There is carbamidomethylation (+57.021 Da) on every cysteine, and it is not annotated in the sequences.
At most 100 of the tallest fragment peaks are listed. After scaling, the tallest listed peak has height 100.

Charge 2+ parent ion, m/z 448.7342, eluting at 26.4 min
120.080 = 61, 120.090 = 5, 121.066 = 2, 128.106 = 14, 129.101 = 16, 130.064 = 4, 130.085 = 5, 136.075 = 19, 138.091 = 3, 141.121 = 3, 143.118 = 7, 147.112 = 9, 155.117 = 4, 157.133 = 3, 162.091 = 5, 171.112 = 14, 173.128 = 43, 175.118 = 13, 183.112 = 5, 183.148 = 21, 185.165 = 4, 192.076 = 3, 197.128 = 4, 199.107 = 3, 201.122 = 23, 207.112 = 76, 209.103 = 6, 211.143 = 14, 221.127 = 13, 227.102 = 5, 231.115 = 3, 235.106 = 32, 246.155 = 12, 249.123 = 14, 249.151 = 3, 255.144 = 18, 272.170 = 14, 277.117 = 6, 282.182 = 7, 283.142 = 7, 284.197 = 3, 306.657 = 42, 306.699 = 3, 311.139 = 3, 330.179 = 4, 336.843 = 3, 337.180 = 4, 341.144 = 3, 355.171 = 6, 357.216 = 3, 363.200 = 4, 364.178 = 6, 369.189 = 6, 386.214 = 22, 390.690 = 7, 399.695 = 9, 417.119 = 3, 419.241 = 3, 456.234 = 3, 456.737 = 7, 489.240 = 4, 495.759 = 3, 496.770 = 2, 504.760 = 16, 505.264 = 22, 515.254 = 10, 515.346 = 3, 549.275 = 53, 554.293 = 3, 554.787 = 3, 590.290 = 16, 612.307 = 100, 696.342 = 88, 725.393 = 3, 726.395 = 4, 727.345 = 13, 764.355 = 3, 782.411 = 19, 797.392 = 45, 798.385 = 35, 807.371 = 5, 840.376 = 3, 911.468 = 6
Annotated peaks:
120.080	F immonium
136.075	Y immonium
173.128	a2
175.118	y1
183.112	b2-H2O
201.122	b2
255.144	y2-NH3
272.170	y2
330.179	b3-H2O
369.189	y3-NH3
386.214	y3
390.690	y6-NH3²⁺
549.275	y4
696.342	y5
797.392	y6
Possible identities:
- VTFYNPR - confident, 99%
Modifications: none | Molecular formula: C42H61N11O11 | Monoisotopic mass: 895.4552 Da | Error: -1.5 ppm | Share of listed intensity explained: 37% | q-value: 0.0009 | From protein: Eukaryotic translation initiation factor 2A (eif-2A, Q19052) | Position in protein: 302-308 | Taxon: Caenorhabditis elegans | Order taken from the database: none

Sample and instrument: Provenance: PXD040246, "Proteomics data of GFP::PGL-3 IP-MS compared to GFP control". Sample: Caenorhabditis elegans. Conditions of this sample: material: embryos; treatment: heat stress (26 °C); extract: GFP-Trap immunoprecipitation. Proteins were cut into peptides with trypsin. Precursors were fragmented using HCD; instrument: Orbitrap Exploris 480.